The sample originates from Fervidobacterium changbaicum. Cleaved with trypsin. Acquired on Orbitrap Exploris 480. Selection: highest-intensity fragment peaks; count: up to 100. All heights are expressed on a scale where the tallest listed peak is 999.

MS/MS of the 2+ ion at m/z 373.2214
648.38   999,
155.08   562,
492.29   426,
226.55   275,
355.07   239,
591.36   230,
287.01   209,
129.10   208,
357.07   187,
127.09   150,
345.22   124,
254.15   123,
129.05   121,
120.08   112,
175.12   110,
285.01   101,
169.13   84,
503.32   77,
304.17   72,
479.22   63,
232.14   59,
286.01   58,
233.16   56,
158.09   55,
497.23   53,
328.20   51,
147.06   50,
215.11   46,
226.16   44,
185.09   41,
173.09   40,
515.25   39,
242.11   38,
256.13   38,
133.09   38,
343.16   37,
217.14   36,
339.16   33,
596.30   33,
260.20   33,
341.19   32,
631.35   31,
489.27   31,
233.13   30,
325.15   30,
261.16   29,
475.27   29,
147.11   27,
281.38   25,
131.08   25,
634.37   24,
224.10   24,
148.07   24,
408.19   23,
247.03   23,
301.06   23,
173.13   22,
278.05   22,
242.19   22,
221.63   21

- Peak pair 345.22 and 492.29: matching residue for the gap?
  The spacing comes out at 147.07. That corresponds to phenylalanine (F), residue mass 147.07.

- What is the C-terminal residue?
  R (arginine).

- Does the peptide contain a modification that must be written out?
  No modification to report.

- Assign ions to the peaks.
  * 175.12 = y1 +R
* 232.14 = y2 +G
* 345.22 = y3 +L
* 492.29 = y4 +F
* 591.36 = y5 +V
* 648.38 = y6 +G
* 155.08 = b2 +PG
* 254.15 = b3 +V
* 158.09 = y1-NH3
* 215.11 = y2-NH3
* 328.20 = y3-NH3
* 475.27 = y4-NH3
* 631.35 = y6-NH3
* 127.09 = a2
* 226.16 = a3
* 233.16 = int FL-CO
* 261.16 = int FL
* 304.17 = int GVF
* 120.08 = immonium F

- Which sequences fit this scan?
  PGVFLGR
How sure: 99%

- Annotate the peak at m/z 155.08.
  Peak at m/z 155.08, assigned b2: the first 2 residues (PG), charge 1+.

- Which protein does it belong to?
  PDZ domain-containing protein (CBS1_04015, A0ABX5QR94), residues 389 to 395.

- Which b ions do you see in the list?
  b2 and b3.

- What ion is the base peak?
  m/z 648.38 corresponds to y6, i.e. the last 6 residues (GVFLGR), charge 1+.